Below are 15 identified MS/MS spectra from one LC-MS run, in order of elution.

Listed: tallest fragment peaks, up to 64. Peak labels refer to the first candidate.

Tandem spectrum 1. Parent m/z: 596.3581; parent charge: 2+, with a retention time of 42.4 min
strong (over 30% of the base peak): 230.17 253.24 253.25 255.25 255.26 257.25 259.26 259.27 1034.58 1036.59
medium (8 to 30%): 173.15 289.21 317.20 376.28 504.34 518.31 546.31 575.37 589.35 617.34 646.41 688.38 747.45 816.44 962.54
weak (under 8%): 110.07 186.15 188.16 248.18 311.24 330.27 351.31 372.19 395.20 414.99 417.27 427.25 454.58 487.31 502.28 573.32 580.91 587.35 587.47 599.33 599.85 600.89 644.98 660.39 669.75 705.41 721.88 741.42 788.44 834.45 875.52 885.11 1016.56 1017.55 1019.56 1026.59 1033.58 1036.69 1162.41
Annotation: 376.28 = y1; 504.34 = y2; 575.37 = y3; 646.41 = y4; 747.45 = y5; 875.52 = y6; 317.20 = b1; 546.31 = b3; 617.34 = b4; 688.38 = b5; 816.44 = b6; 487.31 = y2-NH3; 427.25 = b2-H2O; 599.33 = b4-H2O; 289.21 = a1; 417.27 = a2; 518.31 = a3; 589.35 = a4; 660.39 = a5; 788.44 = a6; 587.35 = parent-H2O++; 372.19 = internal QTAA; 230.17 = whole tag
Putative peptide: [TMT6plex]-SQTAAQK[TMT6plex]
Certainty: near certain
Backbone bonds with an ion: 6 of 6; Stretches of unproven order: none

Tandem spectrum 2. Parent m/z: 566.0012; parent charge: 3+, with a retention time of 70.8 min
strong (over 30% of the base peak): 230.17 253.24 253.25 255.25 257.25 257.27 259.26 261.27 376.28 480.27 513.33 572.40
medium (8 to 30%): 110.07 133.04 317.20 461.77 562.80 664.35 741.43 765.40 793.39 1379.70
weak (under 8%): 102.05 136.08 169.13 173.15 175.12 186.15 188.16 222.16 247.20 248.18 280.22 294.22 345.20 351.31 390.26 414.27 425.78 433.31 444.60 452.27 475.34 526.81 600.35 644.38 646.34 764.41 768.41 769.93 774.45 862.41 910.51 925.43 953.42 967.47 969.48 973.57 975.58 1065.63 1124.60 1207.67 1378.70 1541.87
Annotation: 376.28 = y1; 475.34 = y2; 572.40 = y3; 774.45 = y5; 294.22 = b1++; 461.77 = b4++; 1124.60 = b6; 562.80 = b6++; 136.08 = Imm-Y; 230.17 = whole tag
Putative peptide: [TMT6plex]-K[TMT6plex]GYDSDPVK[TMT6plex]
Certainty: very likely
Backbone bonds with an ion: 5 of 8; Stretches of unproven order: G2-D4, S5-D6
Another precursor seems to contribute: [TMT6plex]-SYPSEC[Carbamidomethyl]PMHK[TMT6plex], 3+, precursor 565.29. Ions: 480.27 = b2; 513.33 = y2; 644.38 = y3; 664.35 = b4; 741.43 = y4; 793.39 = b5

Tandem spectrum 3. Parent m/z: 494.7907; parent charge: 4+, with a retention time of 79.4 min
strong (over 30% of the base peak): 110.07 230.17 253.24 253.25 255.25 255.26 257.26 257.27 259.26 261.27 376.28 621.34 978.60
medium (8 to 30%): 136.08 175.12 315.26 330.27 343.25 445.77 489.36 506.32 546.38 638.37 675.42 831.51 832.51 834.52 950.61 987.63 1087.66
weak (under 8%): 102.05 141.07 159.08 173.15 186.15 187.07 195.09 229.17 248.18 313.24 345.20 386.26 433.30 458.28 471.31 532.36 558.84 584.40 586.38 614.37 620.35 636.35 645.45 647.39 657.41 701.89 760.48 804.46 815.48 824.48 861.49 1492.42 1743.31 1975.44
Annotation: 376.28 = y1; 489.36 = y2; 546.38 = y3; 675.42 = y4; 804.46 = y5; 861.49 = y6; 343.25 = b1; 506.32 = b2; 621.34 = b3; 978.60 = b4; 657.41 = y4-H2O; 315.26 = a1; 950.61 = a4; 636.35 = internal YDK[TMT6plex]; 102.05 = Imm-E; 110.07 = Imm-H; 136.08 = Imm-Y; 230.17 = whole tag
Putative peptide: [TMT6plex]-IYDK[TMT6plex]HGEEGLK[TMT6plex]
Certainty: near certain
Backbone bonds with an ion: 10 of 10; Stretches of unproven order: none

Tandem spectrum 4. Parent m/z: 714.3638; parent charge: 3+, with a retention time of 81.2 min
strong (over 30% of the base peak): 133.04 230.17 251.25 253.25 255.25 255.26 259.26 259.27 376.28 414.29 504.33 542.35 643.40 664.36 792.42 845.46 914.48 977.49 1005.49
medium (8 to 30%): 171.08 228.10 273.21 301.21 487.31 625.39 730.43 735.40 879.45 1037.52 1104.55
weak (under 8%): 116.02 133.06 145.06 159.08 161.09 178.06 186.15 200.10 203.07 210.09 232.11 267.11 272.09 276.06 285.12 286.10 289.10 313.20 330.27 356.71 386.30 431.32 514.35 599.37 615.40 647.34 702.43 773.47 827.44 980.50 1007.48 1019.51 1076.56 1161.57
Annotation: 376.28 = y1; 504.33 = y2; 664.36 = y3; 735.40 = y4; 792.42 = y5; 879.45 = y6; 980.50 = y7; 1037.52 = y8; 301.21 = b1; 414.29 = b2; 542.35 = b3; 643.40 = b4; 730.43 = b5; 845.46 = b6; 1005.49 = b7; 1104.55 = b8; 1161.57 = b9; 487.31 = y2-NH3; 647.34 = y3-NH3; 1019.51 = y8-H2O; 625.39 = b4-H2O; 827.44 = b6-H2O; 273.21 = a1; 386.30 = a2; 514.35 = a3; 615.40 = a4; 702.43 = a5; 977.49 = a7; 1076.56 = a8; 145.06 = internal SG; 159.08 = internal GT; 203.07 = internal SD; 276.06 = internal DC[Carbamidomethyl]; 289.10 = internal C[Carbamidomethyl]Q; 133.04 = Imm-C(cam); 230.17 = whole tag
Putative peptide: [TMT6plex]-ALQTSDC[Carbamidomethyl]VGTSGAC[Carbamidomethyl]QK[TMT6plex]
Certainty: near certain
Backbone bonds with an ion: 15 of 15; Stretches of unproven order: none

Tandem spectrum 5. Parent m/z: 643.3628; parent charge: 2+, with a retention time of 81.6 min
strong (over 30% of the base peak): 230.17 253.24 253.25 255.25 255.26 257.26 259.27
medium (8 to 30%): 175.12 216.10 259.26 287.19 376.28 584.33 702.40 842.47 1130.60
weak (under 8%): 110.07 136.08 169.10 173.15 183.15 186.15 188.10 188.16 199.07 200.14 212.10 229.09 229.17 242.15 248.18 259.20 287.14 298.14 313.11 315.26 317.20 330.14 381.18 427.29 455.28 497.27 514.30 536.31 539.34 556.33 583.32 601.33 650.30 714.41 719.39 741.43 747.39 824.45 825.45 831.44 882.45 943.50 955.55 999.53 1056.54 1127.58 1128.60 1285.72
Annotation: 376.28 = y1; 539.34 = y2; 702.40 = y3; 831.44 = y4; 999.53 = y6; 287.19 = b1; 455.28 = b3; 584.33 = b4; 747.39 = b5; 259.20 = a1; 427.29 = a3; 556.33 = a4; 719.39 = a5; 1285.72 = parent; 136.08 = Imm-Y; 230.17 = whole tag
Putative peptide: [TMT6plex]-GPAEYYK[TMT6plex]
Certainty: very likely
Backbone bonds with an ion: 5 of 6; Stretches of unproven order: P2-A3

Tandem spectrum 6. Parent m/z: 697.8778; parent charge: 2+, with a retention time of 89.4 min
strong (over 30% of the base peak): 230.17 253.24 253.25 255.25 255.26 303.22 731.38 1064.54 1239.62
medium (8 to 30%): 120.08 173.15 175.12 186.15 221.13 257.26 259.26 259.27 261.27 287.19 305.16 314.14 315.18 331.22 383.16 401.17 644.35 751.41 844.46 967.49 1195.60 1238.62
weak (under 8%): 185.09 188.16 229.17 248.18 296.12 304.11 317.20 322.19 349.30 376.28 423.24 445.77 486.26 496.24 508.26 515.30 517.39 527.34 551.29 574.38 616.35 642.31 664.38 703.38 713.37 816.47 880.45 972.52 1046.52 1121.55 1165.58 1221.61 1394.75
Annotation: 175.12 = y1; 322.19 = y2; 423.24 = y3; 551.29 = y4; 664.38 = y5; 751.41 = y6; 880.45 = y7; 967.49 = y8; 1064.54 = y9; 331.22 = b1; 515.30 = b3; 644.35 = b4; 731.38 = b5; 844.46 = b6; 972.52 = b7; 305.16 = y2-NH3; 1046.52 = y9-H2O; 713.37 = b5-H2O; 303.22 = a1; 616.35 = a4; 703.38 = a5; 816.47 = a6; 1394.75 = parent; 296.12 = internal PSE-H2O; 304.11 = internal SES; 314.14 = internal PSE; 401.17 = internal PSES; 642.31 = internal PSESLQ; 120.08 = Imm-F; 230.17 = whole tag
Putative peptide: [TMT6plex]-TPSESLQTFR
Certainty: near certain
Backbone bonds with an ion: 9 of 9; Stretches of unproven order: none

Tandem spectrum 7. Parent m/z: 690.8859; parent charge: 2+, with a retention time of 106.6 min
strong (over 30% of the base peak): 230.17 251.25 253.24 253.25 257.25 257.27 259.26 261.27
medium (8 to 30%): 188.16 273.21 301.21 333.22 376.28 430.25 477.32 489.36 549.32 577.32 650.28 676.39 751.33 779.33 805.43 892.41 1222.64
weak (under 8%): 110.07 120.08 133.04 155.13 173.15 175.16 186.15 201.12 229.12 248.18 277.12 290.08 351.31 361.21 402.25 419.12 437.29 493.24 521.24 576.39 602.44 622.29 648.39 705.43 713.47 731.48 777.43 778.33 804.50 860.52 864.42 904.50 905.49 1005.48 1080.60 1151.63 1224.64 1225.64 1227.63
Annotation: 376.28 = y1; 489.36 = y2; 602.44 = y3; 731.48 = y4; 361.21 = b1; 521.24 = b2; 650.28 = b3; 779.33 = b4; 892.41 = b5; 713.47 = y4-H2O; 333.22 = a1; 493.24 = a2; 622.29 = a3; 751.33 = a4; 864.42 = a5; 133.04 = Imm-C(cam); 230.17 = whole tag
Putative peptide: [TMT6plex]-MC[Carbamidomethyl]EEILK[TMT6plex]
Certainty: very likely
Backbone bonds with an ion: 6 of 6; Stretches of unproven order: none

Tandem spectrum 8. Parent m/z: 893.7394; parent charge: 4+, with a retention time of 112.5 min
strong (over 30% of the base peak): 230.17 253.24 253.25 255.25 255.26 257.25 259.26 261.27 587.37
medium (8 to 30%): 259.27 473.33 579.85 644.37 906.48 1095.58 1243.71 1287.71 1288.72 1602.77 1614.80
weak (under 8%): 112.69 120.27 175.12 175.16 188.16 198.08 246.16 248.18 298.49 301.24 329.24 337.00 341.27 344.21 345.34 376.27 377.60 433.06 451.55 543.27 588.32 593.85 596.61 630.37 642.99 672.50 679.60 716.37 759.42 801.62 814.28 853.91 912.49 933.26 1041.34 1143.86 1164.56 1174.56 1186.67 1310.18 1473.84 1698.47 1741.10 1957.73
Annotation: 376.27 = y1; 473.33 = y2; 587.37 = y4; 759.42 = y6; 906.48 = y7; 1164.56 = y9; 344.21 = b1; 1186.67 = b7; 593.85 = b7++; 1287.71 = b8; 644.37 = b8++; 230.17 = whole tag; 1288.72 = b8 isotope
Putative peptide: [TMT6plex]-NEK[TMT6plex]VEGATPPPTK[TMT6plex]EEIEEFGDGGPK[TMT6plex]
Certainty: very likely
Backbone bonds with an ion: 9 of 24; Stretches of unproven order: E2-A7, P9-I16, G20-D21

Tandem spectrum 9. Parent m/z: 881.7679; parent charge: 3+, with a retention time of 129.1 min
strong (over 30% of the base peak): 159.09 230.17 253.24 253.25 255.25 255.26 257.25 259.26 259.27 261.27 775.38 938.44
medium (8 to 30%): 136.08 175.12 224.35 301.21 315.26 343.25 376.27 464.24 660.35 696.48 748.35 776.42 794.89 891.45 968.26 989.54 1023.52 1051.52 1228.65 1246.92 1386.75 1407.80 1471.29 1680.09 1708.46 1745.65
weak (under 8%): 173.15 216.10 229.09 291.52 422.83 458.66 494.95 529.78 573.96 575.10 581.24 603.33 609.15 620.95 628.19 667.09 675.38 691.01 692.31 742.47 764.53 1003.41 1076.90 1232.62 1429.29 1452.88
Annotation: 175.12 = y1; 675.38 = y6; 776.42 = y7; 891.45 = y8; 1232.62 = y11; 301.21 = b1; 603.33 = b5; 660.35 = b6; 775.38 = b7; 938.44 = b8; 1051.52 = b9; 1023.52 = a9; 216.10 = internal TGG; 136.08 = Imm-Y; 159.09 = Imm-W; 230.17 = whole tag
Putative peptide: [TMT6plex]-ATGGSGDYIWSSNNLDTTSVNVR
Certainty: near certain
Backbone bonds with an ion: 11 of 22; Stretches of unproven order: T2-S5, W10-S12, N13-L15, T18-V22

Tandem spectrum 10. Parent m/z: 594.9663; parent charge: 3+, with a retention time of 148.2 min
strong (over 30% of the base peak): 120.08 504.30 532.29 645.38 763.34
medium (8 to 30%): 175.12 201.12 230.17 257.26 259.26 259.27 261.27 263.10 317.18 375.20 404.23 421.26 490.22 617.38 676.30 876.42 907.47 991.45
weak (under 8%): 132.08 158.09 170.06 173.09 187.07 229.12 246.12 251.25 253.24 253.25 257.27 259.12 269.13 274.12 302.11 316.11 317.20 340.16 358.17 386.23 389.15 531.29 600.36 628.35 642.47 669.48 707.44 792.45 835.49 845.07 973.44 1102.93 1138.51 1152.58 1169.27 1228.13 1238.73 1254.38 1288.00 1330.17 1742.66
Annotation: 175.12 = y1; 375.20 = y3; 490.22 = y4; 676.30 = y5; 763.34 = y6; 876.42 = y7; 991.45 = y8; 1138.51 = y9; 317.20 = b1; 404.23 = b2; 532.29 = b3; 645.38 = b4; 792.45 = b5; 907.47 = b6; 158.09 = y1-NH3; 358.17 = y3-NH3; 973.44 = y8-H2O; 386.23 = b2-H2O; 628.35 = b4-NH3; 504.30 = a3; 617.38 = a4; 187.07 = internal DA; 201.12 = internal LS; 229.12 = internal DL; 246.12 = internal SW-CO; 263.10 = internal FD; 274.12 = internal SW; 302.11 = internal WD; 316.11 = internal DAE; 389.15 = internal SWD; 120.08 = Imm-F; 230.17 = whole tag
Putative peptide: [TMT6plex]-SSQIFDLSWDAER
Certainty: near certain
Backbone bonds with an ion: 11 of 12; Stretches of unproven order: A11-E12

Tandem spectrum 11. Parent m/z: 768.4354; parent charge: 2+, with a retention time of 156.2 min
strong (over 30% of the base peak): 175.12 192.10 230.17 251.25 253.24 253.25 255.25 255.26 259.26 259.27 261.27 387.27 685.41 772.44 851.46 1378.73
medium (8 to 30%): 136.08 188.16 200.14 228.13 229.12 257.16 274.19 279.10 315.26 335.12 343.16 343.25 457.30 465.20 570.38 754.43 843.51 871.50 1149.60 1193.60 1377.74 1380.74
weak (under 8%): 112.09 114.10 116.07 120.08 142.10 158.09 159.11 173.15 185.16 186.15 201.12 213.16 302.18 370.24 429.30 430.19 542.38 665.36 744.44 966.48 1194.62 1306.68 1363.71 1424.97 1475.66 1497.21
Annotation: 175.12 = y1; 274.19 = y2; 387.27 = y3; 665.36 = y5; 851.46 = y7; 966.48 = y8; 343.25 = b1; 457.30 = b2; 570.38 = b3; 685.41 = b4; 772.44 = b5; 871.50 = b6; 1149.60 = b8; 158.09 = y1-NH3; 257.16 = y2-NH3; 370.24 = y3-NH3; 754.43 = b5-H2O; 315.26 = a1; 429.30 = a2; 542.38 = a3; 744.44 = a5; 843.51 = a6; 343.16 = internal NID; 430.19 = internal NIDS; 465.20 = internal DSVY; 112.09 = Imm-R-NH3; 136.08 = Imm-Y; 230.17 = whole tag
Putative peptide: [TMT6plex]-LNIDSVYDIVR
Certainty: near certain
Backbone bonds with an ion: 9 of 10; Stretches of unproven order: Y7-D8

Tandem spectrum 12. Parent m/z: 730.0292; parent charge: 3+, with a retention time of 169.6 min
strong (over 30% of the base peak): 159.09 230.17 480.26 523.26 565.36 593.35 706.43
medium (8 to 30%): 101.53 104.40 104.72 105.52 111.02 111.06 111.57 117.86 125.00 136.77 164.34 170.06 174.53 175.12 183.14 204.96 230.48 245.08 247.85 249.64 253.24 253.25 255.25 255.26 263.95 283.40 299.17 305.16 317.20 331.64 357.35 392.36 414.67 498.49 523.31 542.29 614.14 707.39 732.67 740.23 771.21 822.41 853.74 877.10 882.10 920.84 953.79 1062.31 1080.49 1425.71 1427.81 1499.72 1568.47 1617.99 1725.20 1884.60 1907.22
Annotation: 175.12 = y1; 523.26 = y4; 707.39 = y6; 822.41 = y7; 1080.49 = y9; 317.20 = b1; 480.26 = b2; 593.35 = b3; 706.43 = b4; 305.16 = y2-NH3; 565.36 = a3; 159.09 = Imm-W; 230.17 = whole tag
Putative peptide: [TMT6plex]-SYLITWDEEDAISNFR
Certainty: near certain
Backbone bonds with an ion: 9 of 15; Stretches of unproven order: T5-D7, A11-I12, S13-F15

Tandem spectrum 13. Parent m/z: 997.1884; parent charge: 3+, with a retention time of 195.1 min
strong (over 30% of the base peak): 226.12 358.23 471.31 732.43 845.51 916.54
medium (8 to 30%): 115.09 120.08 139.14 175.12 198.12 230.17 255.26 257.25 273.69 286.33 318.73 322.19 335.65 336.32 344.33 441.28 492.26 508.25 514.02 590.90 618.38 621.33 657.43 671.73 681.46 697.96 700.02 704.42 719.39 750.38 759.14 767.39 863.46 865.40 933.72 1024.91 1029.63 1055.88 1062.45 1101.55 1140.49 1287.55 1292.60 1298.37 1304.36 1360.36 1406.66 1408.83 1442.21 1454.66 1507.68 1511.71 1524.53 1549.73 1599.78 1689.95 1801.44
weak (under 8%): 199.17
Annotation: 175.12 = y1; 322.19 = y2; 226.12 = y3++; 508.25 = y4; 621.33 = y5; 750.38 = y6; 863.46 = y7; 1406.66 = y12; 358.23 = b1; 471.31 = b2; 618.38 = b3; 732.43 = b4; 845.51 = b5; 916.54 = b6; 1029.63 = b7; 120.08 = Imm-F; 230.17 = whole tag
Putative peptide: [TMT6plex]-QIFNLAIPQIDTNGNEELEIGEFR
Certainty: near certain
Backbone bonds with an ion: 15 of 23; Stretches of unproven order: P8-T12, N13-E17

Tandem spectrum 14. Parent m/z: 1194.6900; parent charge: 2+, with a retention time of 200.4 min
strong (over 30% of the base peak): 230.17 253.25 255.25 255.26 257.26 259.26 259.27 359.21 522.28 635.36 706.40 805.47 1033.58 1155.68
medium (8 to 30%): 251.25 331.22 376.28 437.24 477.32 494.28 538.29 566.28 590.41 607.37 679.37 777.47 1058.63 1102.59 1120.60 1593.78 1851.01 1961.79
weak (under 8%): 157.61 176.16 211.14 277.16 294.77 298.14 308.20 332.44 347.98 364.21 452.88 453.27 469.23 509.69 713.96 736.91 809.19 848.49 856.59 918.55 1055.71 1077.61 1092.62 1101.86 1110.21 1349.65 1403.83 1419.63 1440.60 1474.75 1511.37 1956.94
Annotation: 376.28 = y1; 477.32 = y2; 590.41 = y3; 848.49 = y5; 1058.63 = y7; 1155.68 = y8; 359.21 = b1; 522.28 = b2; 635.36 = b3; 706.40 = b4; 805.47 = b5; 918.55 = b6; 1033.58 = b7; 1120.60 = b8; 1102.59 = b8-H2O; 331.22 = a1; 494.28 = a2; 607.37 = a3; 777.47 = a5; 1092.62 = a8; 211.14 = internal LP; 277.16 = internal YI; 308.20 = internal LPP; 437.24 = internal PPLE; 469.23 = internal PLEE; 566.28 = internal PPLEE; 679.37 = internal PPLEEI; 230.17 = whole tag
Putative peptide: [TMT6plex]-EYIAVLDSLPPLEEITK[TMT6plex]
Certainty: near certain
Backbone bonds with an ion: 14 of 16; Stretches of unproven order: P11-L12

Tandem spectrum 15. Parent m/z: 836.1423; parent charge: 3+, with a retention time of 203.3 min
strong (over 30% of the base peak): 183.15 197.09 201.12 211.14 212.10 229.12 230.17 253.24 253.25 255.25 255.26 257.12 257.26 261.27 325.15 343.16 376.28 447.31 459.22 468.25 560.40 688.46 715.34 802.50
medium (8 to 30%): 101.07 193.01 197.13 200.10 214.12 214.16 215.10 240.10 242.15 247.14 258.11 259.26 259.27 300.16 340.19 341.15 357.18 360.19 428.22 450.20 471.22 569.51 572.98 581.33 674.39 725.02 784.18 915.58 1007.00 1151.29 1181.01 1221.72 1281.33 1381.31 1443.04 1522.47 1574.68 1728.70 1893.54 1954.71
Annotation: 376.28 = y1; 447.31 = y2; 560.40 = y3; 688.46 = y4; 802.50 = y5; 915.58 = y6; 215.10 = b2; 343.16 = b3; 471.22 = b4; 197.09 = b2-H2O; 325.15 = b3-H2O; 300.16 = internal DIA; 340.19 = internal PIE; 357.18 = internal QID; 428.22 = internal DIAQ; 468.25 = internal PIEQ; 581.33 = internal PIEQL; 101.07 = Imm-Q; 230.17 = whole tag
Putative peptide: [Acetyl]-ATQQIDIAQLPIEQLNQLAK[TMT6plex]
Certainty: very likely
Backbone bonds with an ion: 9 of 19; Stretches of unproven order: A1-T2, I5-Q14

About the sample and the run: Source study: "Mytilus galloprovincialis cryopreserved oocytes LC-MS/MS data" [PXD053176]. The sample comes from Mytilus galloprovincialis. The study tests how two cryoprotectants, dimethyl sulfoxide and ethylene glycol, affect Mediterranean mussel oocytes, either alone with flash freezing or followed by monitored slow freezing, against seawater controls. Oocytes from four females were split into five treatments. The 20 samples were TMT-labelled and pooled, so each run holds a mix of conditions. Experimental condition: material: oocytes; multiplexed conditions: seawater control, DMSO 1.5 M, ethylene glycol 1.5 M, each cryoprotectant with flash freezing or monitored slow freezing; fraction: 4. The protease used was trypsin. Spectra were acquired on LTQ Orbitrap Elite.